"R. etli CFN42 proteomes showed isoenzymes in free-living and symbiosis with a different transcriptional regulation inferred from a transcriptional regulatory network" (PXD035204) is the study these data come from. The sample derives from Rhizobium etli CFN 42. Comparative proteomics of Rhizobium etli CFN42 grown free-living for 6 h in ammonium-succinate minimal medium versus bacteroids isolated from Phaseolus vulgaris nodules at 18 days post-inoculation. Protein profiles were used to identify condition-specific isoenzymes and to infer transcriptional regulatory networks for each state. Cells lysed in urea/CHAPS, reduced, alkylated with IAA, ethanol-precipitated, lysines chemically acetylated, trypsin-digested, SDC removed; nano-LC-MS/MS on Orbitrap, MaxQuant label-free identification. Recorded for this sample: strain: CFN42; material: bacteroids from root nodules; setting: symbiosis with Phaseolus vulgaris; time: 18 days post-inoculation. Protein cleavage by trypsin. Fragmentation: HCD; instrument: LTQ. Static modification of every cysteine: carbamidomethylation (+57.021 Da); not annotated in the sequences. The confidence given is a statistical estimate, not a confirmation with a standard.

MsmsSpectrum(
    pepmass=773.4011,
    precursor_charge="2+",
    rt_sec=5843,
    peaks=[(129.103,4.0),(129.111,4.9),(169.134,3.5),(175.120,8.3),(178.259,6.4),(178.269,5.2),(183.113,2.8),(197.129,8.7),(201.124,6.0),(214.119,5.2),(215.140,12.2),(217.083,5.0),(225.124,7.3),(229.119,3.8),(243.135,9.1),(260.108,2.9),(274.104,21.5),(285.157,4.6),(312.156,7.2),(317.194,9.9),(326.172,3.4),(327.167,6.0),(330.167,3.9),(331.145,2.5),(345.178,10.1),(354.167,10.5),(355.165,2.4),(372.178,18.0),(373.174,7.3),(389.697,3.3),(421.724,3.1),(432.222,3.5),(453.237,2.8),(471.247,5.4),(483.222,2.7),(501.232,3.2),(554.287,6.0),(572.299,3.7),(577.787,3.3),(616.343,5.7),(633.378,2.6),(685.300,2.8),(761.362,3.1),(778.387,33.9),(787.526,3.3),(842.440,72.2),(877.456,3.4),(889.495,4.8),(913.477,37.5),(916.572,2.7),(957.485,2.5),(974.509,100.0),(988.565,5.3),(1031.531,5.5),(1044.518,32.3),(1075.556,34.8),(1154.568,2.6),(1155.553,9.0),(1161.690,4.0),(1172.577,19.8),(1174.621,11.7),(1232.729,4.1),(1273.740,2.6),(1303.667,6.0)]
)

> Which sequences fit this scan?
EIEVTPVPTNYQR [0.99]

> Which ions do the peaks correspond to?
internal PV-CO 169.13 | y1 175.12 | internal VT-H2O 183.11 | internal PV 197.13 | internal VT 201.12 | a2 215.14 | b2-H2O 225.12 | internal EV 229.12 | b2 243.14 | internal EVT-H2O 312.16 | internal EVT 330.17 | b3-H2O 354.17 | b3 372.18 | y6++ 389.70 | b4-H2O 453.24 | b4 471.25 | b5-H2O 554.29 | b5 572.30 | y6-NH3 761.36 | y6 778.39 | y7 877.46 | y8-NH3 957.49 | y8 974.51 | y9 1075.56 | y10 1174.62 | y11 1303.67
Probable second peptide in the scan: TDGVQMAPEAIDAAR, charge 2, m/z 772.87; its peaks: b2 217.08 | b3 274.10 | y3 317.19 | b4 373.17 | y4 432.22 | b5 501.23 | y6 616.34 | y8 842.44 | y9 913.48 | y10 1044.52 | y11 1172.58